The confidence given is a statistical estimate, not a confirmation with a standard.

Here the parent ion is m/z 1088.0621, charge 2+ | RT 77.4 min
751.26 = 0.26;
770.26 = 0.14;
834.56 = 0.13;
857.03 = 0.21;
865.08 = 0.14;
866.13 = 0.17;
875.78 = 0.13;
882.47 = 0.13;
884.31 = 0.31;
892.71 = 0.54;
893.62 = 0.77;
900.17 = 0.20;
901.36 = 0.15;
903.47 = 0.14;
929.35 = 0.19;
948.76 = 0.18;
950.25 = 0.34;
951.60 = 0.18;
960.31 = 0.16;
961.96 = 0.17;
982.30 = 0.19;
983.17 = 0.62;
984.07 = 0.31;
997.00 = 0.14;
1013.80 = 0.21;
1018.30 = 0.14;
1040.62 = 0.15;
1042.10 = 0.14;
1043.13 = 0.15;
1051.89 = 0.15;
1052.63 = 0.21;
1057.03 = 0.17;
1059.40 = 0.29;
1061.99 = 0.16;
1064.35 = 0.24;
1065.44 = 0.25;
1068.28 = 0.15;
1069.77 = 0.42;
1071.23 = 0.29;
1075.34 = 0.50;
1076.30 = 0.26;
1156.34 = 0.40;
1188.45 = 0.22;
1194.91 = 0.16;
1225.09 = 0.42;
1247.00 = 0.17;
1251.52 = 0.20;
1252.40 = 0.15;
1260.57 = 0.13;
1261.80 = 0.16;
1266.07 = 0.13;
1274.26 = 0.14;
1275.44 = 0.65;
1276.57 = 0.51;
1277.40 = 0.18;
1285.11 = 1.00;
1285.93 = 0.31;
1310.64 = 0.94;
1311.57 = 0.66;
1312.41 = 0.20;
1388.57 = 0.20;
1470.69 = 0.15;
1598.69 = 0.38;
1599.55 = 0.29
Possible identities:
1. VISEGDWLSLN[Deamidated]GSTGEVILGK	70%
Measured neutral mass: 2174.110 Da
Peaks accounted for: 900.17 = b8+, 901.36 = b8+ isotope, 903.47 = y9+, 960.31 = y10+, 1075.34 = y11+, 1076.30 = y11+ isotope, 1188.45 = y12+, 1275.44 = y13+, 1276.57 = y13+ isotope, 1388.57 = y14+

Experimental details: Enzyme: trypsin. Fragment ions were generated by CID. Fragments were measured at unit resolution, so match them within 0.5 m/z.